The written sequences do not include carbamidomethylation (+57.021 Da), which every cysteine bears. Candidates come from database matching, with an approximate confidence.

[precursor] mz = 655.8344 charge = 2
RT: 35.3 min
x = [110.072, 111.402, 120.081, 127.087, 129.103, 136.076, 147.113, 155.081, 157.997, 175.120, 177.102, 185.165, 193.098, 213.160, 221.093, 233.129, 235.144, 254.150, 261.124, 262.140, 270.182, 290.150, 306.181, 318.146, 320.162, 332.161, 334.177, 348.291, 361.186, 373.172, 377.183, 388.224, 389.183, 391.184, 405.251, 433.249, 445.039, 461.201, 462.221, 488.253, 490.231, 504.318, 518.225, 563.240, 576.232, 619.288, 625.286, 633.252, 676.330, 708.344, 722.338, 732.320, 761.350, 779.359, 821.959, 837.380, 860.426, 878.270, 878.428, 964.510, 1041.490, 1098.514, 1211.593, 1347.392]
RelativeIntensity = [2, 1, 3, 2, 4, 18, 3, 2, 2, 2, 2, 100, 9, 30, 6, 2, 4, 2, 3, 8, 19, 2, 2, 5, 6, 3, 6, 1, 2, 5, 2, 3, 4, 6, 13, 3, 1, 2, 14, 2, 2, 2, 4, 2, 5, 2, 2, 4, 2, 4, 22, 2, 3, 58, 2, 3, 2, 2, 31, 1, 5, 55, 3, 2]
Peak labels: 147.113 -> y1 +K, 262.140 -> y2 +D, 391.184 -> y3 +E, 462.221 -> y4 +A, 625.286 -> y5 +Y, 722.338 -> y6 +P, 779.359 -> y7 +G, 878.428 -> y8 +V, 1041.490 -> y9 +Y, 1098.514 -> y10 +G, 1211.593 -> y11 +I, 213.160 -> b2 +VI, 270.182 -> b3 +G, 433.249 -> b4 +Y, 129.103 -> y1-H2O, 373.172 -> y3-H2O, 761.350 -> y7-H2O, 185.165 -> a2, 405.251 -> a4, 127.087 -> int(GP-CO), 155.081 -> int(GP), 193.098 -> int(GY-CO), 221.093 -> int(GY), 233.129 -> int(PY-CO), 254.150 -> int(VGP), 261.124 -> int(PY), 318.146 -> int(GPY), 320.162 -> int(GYV), 332.161 -> int(PYA), 334.177 -> int(IGY), 377.183 -> int(GYVG), 389.183 -> int(GPYA), 461.201 -> int(PYAE), 576.232 -> int(PYAED), 136.076 -> imm. Y
First choice: VIGYVGPYAEDK
How sure: 99%
Modifications: none; Elemental formula: C61H91N13O19; Calculated mass: 1309.6554 Da; Precursor mass error: -0.9 ppm; Explained intensity: 88%; Species: Gibberella zeae; Neutral mass: 1309.654 Da; Stretches of unproven order: none

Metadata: Source organism: Fusarium graminearum. Conditions of this sample: extract: stress granule-enriched fraction. Proteolysis was carried out with trypsin. What were the spectra measured on? Q Exactive.